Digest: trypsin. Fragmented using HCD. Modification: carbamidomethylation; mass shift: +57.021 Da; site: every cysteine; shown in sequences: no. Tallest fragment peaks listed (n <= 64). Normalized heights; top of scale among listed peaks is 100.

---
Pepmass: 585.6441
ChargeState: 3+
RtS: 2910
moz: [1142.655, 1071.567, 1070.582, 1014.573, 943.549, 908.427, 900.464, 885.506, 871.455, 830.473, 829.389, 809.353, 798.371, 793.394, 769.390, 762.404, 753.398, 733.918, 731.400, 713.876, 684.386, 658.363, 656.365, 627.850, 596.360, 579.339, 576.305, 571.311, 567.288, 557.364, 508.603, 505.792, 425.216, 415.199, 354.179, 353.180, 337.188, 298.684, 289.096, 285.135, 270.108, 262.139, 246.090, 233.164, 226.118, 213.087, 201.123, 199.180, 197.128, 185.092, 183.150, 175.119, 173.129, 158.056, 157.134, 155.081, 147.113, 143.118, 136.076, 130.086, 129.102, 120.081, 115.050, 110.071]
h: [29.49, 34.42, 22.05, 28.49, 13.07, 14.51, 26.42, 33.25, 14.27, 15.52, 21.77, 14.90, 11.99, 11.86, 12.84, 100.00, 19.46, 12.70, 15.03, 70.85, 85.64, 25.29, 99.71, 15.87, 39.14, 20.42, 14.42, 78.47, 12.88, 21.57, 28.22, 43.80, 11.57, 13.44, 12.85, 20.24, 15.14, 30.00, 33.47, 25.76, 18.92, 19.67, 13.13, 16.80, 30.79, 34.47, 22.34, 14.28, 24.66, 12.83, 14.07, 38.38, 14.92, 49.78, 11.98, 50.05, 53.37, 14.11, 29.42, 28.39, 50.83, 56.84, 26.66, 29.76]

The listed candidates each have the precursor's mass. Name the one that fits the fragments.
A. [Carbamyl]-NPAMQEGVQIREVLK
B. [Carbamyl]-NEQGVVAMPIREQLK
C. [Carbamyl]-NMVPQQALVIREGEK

[Carbamyl]-NMVPQQALVIREGEK, option C.

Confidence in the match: 90%
Peaks accounted for: 147.11 y1, 731.40 y6, 830.47 y7, 943.55 y8, 1142.66 y10, 684.39 y12++, 733.92 y13++, 158.06 b1, 289.10 b2, 129.10 y1-H2O, 130.09 y1-NH3, 908.43 b8-NH3